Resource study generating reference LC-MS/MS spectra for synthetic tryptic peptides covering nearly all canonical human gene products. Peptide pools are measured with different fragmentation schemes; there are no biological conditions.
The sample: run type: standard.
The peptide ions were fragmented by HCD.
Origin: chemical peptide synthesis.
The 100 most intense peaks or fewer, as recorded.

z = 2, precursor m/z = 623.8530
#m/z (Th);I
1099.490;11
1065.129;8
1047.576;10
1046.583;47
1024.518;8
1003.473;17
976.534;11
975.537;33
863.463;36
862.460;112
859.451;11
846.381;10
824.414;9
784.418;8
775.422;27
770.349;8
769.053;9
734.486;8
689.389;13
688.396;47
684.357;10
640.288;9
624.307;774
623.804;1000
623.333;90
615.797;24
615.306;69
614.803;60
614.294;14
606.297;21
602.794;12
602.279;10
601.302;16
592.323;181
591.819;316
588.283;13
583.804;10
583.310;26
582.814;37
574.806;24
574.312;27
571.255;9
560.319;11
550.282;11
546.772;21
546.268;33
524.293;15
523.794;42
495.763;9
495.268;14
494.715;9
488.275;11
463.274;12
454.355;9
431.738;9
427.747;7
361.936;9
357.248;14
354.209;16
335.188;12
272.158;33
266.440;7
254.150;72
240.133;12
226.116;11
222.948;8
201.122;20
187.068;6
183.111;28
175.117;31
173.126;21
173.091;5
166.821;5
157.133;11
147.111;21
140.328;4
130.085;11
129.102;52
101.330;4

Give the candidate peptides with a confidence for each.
{"VTAISSPQKSTK": "99%"}

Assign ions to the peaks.
147.11  y1
335.19  y3
688.40  y6
775.42  y7
862.46  y8
431.74  y8^2
975.54  y9
488.28  y9^2
1046.58  y10
523.79  y10^2
574.31  y11^2
201.12  b2
272.16  b3
784.42  b8
129.10  y1-H2O
130.09  y1-NH3
183.11  b2-H2O
254.15  b3-H2O
173.13  a2
354.21  internal-PQK
524.29  y10^2 iso1
863.46  y8 iso1
976.53  y9 iso1

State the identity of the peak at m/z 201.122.
m/z 201.122 is due to b2, that is, the first 2 residues (VT), charge 1+.